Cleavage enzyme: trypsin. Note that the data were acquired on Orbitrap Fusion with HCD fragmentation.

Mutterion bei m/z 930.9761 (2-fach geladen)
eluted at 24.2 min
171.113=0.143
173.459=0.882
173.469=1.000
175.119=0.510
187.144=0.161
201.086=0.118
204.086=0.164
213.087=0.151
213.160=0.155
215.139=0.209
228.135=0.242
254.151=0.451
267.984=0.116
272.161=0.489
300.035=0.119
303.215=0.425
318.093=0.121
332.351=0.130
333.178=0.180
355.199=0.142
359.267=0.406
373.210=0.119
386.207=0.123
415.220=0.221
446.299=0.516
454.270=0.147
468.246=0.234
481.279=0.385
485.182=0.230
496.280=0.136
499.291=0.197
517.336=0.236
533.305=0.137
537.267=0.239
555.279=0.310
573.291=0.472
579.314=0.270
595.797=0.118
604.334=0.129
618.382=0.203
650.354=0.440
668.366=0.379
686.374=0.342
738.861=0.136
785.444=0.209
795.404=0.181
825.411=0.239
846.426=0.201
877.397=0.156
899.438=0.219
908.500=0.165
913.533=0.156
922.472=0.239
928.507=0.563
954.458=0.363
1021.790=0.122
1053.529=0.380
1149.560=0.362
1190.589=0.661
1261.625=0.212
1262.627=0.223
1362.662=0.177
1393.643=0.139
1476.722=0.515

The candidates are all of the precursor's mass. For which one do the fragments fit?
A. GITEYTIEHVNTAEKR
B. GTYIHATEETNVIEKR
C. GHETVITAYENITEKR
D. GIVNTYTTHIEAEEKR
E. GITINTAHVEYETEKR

E: GITINTAHVEYETEKR. The counts of b and y ions that match are 6 for A, 2 for B, 3 for C, 3 for D and 16 for E.

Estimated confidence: confident, 99%
Explained peaks:
  175.12 y1
  303.22 y2
  533.31 y4
  825.41 y6
  954.46 y7
  1053.53 y8
  1190.59 y9
  595.80 y9^2+
  1261.63 y10
  1362.66 y11
  1476.72 y12
  738.86 y12^2+
  795.40 y13^2+
  171.11 b2
  272.16 b3
  499.29 b5
  254.15 b3-18
  481.28 b5-18
  922.47 parent-17^2+
  1262.63 y10 isotope